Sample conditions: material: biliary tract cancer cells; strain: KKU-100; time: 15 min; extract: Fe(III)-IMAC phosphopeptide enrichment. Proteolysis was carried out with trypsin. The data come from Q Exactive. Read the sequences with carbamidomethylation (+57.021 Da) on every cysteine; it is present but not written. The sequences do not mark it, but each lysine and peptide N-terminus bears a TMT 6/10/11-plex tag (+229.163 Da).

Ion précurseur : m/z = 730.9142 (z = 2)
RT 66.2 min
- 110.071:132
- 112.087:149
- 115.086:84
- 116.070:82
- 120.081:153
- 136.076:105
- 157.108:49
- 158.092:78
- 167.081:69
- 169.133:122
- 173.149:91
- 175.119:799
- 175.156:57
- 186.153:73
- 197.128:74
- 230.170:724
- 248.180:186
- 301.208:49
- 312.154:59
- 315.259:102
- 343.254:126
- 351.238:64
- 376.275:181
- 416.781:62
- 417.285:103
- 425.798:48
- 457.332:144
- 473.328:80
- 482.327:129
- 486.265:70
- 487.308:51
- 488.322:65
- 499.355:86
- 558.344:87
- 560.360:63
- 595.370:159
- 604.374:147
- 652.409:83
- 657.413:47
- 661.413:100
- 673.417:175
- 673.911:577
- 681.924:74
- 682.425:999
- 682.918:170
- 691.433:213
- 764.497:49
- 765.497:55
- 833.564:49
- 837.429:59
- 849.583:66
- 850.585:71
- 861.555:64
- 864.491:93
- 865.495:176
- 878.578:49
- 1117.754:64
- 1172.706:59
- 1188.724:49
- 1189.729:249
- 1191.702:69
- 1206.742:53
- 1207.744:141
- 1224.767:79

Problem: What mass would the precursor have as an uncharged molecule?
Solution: 1459.814 Da, i.e. (m/z − 1.00728) × 2.

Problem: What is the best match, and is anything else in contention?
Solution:
1. IRPVS(ph)LPVDR (99%)

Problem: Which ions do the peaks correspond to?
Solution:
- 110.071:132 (none)
- 112.087:149 (immonium R-17)
- 115.086:84 (none)
- 116.070:82 (none)
- 120.081:153 (none)
- 136.076:105 (none)
- 157.108:49 (y1-18)
- 158.092:78 (y1-17)
- 167.081:69 (none)
- 169.133:122 (none)
- 173.149:91 (none)
- 175.119:799 (y1)
- 175.156:57 (none)
- 186.153:73 (none)
- 197.128:74 (none)
- 230.170:724 (whole tag)
- 248.180:186 (none)
- 301.208:49 (none)
- 312.154:59 (none)
- 315.259:102 (a1)
- 343.254:126 (b1)
- 351.238:64 (none)
- 376.275:181 (none)
- 416.781:62 (none)
- 417.285:103 (none)
- 425.798:48 (none)
- 457.332:144 (none)
- 473.328:80 (none)
- 482.327:129 (b2-17)
- 486.265:70 (y4)
- 487.308:51 (none)
- 488.322:65 (none)
- 499.355:86 (b2)
- 558.344:87 (none)
- 560.360:63 (none)
- 595.370:159 (none)
- 604.374:147 (none)
- 652.409:83 (none)
- 657.413:47 (none)
- 661.413:100 (none)
- 673.417:175 (none)
- 673.911:577 (none)
- 681.924:74 (p-98^2)
- 682.425:999 (none)
- 682.918:170 (none)
- 691.433:213 (none)
- 764.497:49 (b5-98)
- 765.497:55 (none)
- 833.564:49 (none)
- 837.429:59 (none)
- 849.583:66 (none)
- 850.585:71 (none)
- 861.555:64 (none)
- 864.491:93 (y8-98)
- 865.495:176 (none)
- 878.578:49 (none)
- 1117.754:64 (none)
- 1172.706:59 (none)
- 1188.724:49 (b9-98)
- 1189.729:249 (none)
- 1191.702:69 (none)
- 1206.742:53 (none)
- 1207.744:141 (none)
- 1224.767:79 (none)

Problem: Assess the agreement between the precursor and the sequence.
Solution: Theoretical m/z = 730.9130, thus error = +1.6 ppm.

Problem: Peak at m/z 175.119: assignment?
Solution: The ion y1 gives the peak at m/z 175.119; it corresponds to the last residue (R), charge 1+.

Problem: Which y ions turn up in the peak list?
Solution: y1 and y4.